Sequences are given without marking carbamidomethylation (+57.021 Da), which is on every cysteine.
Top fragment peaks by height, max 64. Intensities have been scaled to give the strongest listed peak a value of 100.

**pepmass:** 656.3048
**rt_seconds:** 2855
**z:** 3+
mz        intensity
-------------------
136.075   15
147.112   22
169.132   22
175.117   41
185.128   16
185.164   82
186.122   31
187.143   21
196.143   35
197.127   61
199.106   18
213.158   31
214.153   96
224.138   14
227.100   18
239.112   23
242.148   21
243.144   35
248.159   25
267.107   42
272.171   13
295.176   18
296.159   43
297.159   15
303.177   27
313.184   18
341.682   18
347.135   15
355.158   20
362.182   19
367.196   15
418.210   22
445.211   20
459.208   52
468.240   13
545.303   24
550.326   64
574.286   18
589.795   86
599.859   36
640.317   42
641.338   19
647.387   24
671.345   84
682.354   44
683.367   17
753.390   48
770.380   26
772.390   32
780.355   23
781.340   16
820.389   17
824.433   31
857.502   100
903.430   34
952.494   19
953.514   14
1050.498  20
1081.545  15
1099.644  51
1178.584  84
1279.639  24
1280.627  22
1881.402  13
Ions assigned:
| m/z | ion |
|---|---|
| 175.117 | y1 |
| 239.112 | a2 |
| 267.107 | b2 |
| 362.182 | b3-H2O |
| 459.208 | b8++ |
| 574.286 | y5 |
| 671.345 | y6 |
| 772.390 | y7 |
| 780.355 | b7 |
| 903.430 | y8 |
| 1050.498 | y9 |
Leading candidate: HELIDGDHFMTPSPNTR
Probability correct: 99%
Lower-ranked matches: none close
Elemental formula: C84H127N25O28S
Calculated mass: 1965.9003 Da
Mass error: -3.9 ppm
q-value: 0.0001
Organism: Nitrospira moscoviensis
Order not shown by the fragments: H1-E2, L3-D7, S13-T16
Probable second peptide in the scan: QIAAM(ox)GVTPEQAAHEIQR/3 at m/z 656.00, with b2 242.148, y2 303.177, b3 313.184, y4 545.303, y7 824.433, y8 952.494, y10 1178.584, y11 1279.639

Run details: The origin of the sample is Nitrospira moscoviensis. Conditions of this sample: run type: fraction series; strain: M-1; genome: NZ_CP011801.1; material: cells; medium: NOB mineral salts medium with nitrite; setting: membrane bioreactor, steady state; extract: soluble protein fraction, high pH reversed-phase fractionated; fraction: high pH fraction 4. The proteins underwent trypsin digestion. The spectra were recorded on Q Exactive.